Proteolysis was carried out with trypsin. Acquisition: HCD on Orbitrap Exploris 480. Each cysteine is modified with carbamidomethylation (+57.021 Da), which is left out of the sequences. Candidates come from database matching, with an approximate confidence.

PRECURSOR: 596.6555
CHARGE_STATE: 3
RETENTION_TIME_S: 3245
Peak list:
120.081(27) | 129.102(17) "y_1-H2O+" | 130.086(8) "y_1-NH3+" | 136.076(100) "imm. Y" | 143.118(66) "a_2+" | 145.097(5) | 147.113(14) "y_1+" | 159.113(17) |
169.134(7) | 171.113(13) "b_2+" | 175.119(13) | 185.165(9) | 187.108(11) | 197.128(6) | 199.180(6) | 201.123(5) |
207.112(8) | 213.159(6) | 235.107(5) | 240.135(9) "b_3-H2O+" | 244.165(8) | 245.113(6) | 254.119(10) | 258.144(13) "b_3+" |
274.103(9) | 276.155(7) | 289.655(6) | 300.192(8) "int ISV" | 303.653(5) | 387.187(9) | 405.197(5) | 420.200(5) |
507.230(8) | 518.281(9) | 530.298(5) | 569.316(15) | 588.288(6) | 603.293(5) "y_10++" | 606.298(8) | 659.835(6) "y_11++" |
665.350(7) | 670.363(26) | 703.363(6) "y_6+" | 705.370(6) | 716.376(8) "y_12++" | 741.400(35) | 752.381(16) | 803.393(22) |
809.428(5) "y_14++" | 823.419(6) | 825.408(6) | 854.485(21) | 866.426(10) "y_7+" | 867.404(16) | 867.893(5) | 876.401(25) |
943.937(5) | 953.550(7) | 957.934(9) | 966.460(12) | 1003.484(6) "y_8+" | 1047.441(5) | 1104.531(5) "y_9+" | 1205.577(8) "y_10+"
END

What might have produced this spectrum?
1. GISVLLTTHYLDEAQK, probability 99%